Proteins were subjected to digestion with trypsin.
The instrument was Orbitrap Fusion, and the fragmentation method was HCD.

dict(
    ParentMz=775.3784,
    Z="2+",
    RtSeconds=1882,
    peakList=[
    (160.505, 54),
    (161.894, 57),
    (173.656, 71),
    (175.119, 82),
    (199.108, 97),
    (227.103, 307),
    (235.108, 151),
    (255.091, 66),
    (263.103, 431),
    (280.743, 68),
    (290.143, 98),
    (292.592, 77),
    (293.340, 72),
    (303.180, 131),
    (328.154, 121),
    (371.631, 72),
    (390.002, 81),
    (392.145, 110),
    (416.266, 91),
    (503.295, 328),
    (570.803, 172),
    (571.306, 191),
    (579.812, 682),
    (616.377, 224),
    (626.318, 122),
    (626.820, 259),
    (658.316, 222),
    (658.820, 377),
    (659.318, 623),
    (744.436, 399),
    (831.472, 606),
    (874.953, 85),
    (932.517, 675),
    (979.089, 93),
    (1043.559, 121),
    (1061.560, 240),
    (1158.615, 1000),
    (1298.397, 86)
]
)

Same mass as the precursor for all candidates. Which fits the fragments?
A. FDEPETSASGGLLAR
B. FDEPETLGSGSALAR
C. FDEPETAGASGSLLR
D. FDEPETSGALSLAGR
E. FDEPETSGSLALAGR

D, sequence FDEPETSGALSLAGR.

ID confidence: 99%
Ion assignments: 175.119 y1; 303.180 y3; 416.266 y4; 503.295 y5; 616.377 y6; 744.436 y8; 831.472 y9; 932.517 y10; 1061.560 y11; 1158.615 y12; 579.812 y12++; 263.103 b2; 392.145 b3; 1043.559 y11-H2O; 570.803 y12-H2O++; 571.306 y12-NH3++; 235.108 a2; 199.108 int. EP-CO; 227.103 int. EP; 328.154 int. PET